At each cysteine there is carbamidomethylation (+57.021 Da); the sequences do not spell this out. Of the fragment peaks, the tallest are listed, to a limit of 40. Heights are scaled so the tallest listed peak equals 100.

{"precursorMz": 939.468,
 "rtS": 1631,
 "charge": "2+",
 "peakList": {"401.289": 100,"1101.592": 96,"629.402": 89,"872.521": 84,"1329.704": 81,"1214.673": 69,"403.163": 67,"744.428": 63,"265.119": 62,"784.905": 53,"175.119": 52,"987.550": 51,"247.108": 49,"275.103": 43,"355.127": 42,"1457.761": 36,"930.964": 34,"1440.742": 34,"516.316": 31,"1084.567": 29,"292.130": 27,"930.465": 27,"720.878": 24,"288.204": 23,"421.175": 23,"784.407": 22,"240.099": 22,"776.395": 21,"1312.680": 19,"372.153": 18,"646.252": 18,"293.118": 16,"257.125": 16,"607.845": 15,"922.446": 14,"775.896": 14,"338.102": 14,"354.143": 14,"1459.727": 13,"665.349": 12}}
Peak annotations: 175.12: y1+ +R | 288.20: y2+ +I | 401.29: y3+ +I | 516.32: y4+ +D | 629.40: y5+ +L | 744.43: y6+ +D | 872.52: y7+ +K | 987.55: y8+ +D | 1101.59: y9+ +N | 1214.67: y10+ +L | 607.85: y10++ | 1329.70: y11+ +D | 665.35: y11++ | 1457.76: y12+ +Q | 293.12: b2+ +EY | 421.18: b3+ +Q | 1084.57: y9-NH3+ | 1312.68: y11-NH3+ | 1440.74: y12-NH3+ | 720.88: y12-NH3++ | 784.41: y13-H2O++ | 784.91: y13-NH3++ | 275.10: b2-H2O+ | 403.16: b3-H2O+ | 646.25: b5-H2O+ | 265.12: a2+ | 930.47: precursor-H2O++ | 930.96: precursor-NH3++ | 257.13: QQ internal | 292.13: YQ internal | 372.15: QQD internal
Proposed peptide: EYQQDLNDKDLDIIR
Conf.: firm
Alternative assignments: none
PTMs: none; Chemical formula: C80H128N22O30; Theoretical neutral mass: 1876.9167 Da; Share of listed intensity explained: 87%; Species: Fusobacterium nucleatum; Measured neutral mass: 1876.921 Da; Residues whose order the peaks leave open: E1-Y2

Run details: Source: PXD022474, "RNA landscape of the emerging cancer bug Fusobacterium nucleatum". Organism of origin: Fusobacterium nucleatum subsp. nucleatum ATCC 23726. Sample details: strain: ATCC 23726. Cleaved with trypsin. Acquisition details: instrument Orbitrap Fusion, fragmentation HCD.